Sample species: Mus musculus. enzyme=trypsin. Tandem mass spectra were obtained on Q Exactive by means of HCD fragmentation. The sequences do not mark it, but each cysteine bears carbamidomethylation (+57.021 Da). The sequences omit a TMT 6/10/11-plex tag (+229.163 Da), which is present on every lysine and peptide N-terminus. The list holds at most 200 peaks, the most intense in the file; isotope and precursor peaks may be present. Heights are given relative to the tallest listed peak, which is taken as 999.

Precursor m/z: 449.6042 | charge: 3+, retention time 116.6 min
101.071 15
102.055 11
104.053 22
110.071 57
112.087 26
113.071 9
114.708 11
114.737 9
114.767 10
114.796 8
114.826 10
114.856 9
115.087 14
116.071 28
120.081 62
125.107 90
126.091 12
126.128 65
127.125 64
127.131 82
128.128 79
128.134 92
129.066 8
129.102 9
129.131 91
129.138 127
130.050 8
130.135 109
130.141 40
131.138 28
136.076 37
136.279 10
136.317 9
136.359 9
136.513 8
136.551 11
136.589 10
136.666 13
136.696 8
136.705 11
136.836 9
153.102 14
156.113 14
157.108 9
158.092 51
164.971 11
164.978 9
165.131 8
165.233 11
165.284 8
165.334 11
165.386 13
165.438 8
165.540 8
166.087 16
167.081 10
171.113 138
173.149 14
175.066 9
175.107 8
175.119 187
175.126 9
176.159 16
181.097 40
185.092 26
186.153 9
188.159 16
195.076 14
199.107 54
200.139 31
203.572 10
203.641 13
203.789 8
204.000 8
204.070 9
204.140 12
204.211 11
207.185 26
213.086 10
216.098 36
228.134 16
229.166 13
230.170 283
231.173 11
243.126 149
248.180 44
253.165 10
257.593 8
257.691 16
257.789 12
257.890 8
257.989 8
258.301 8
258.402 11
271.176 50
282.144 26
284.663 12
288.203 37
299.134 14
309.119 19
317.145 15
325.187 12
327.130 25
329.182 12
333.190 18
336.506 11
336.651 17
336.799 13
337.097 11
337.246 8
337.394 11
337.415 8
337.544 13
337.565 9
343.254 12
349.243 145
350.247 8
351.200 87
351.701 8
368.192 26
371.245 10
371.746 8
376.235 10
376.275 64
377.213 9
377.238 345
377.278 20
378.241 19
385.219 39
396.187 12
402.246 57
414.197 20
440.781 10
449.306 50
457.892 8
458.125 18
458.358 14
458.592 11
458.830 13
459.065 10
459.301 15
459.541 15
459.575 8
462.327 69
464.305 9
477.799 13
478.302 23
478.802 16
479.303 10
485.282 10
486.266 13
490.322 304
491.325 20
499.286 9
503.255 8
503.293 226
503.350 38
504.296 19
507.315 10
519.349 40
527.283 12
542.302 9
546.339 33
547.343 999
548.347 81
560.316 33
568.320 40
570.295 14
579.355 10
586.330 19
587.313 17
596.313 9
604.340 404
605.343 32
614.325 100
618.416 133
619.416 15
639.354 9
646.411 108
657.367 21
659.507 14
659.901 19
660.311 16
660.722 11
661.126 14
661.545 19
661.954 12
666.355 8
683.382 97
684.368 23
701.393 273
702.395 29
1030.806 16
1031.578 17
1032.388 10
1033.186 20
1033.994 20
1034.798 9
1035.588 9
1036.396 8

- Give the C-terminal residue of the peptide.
  The residue is arginine (R).

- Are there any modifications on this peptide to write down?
  No, there is none to report.

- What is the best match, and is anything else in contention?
  FLGVPTTNLR [99%]

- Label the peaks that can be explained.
  175.119 is y1, 288.203 is y2, 402.246 is y3, 503.293 is y4, 604.340 is y5, 701.393 is y6, 351.200 is y6^2, 377.238 is b1, 490.322 is b2, 547.343 is b3, 646.411 is b4, 157.108 is y1-H2O, 158.092 is y1-NH3, 271.176 is y2-NH3, 385.219 is y3-NH3, 485.282 is y4-H2O, 486.266 is y4-NH3, 586.330 is y5-H2O, 587.313 is y5-NH3, 683.382 is y6-H2O, 684.368 is y6-NH3, 349.243 is a1, 462.327 is a2, 519.349 is a3, 618.416 is a4, 171.113 is int LG, 181.097 is int PT-H2O, 199.107 is int PT, 200.139 is int NL-CO, 216.098 is int TN, 228.134 is int NL, 299.134 is int TTN-H2O, 317.145 is int TTN, 329.182 is int TNL, 414.197 is int PTTN, 527.283 is int PTTNL, 112.087 is immonium R-NH3, 120.081 is immonium F, 230.170 is cleaved tag, 126.128 is reporter, 127.125 is reporter, 127.131 is reporter, 128.128 is reporter, 128.134 is reporter, 129.131 is reporter, 129.138 is reporter, 130.135 is reporter, 130.141 is reporter, 131.138 is reporter, 231.173 is cleaved tag isotope, 350.247 is a1 isotope, 351.701 is y6^2 isotope, 378.241 is b1 isotope, 491.325 is b2 isotope, 504.296 is y4 isotope, 548.347 is b3 isotope, 605.343 is y5 isotope, 619.416 is a4 isotope, 702.395 is y6 isotope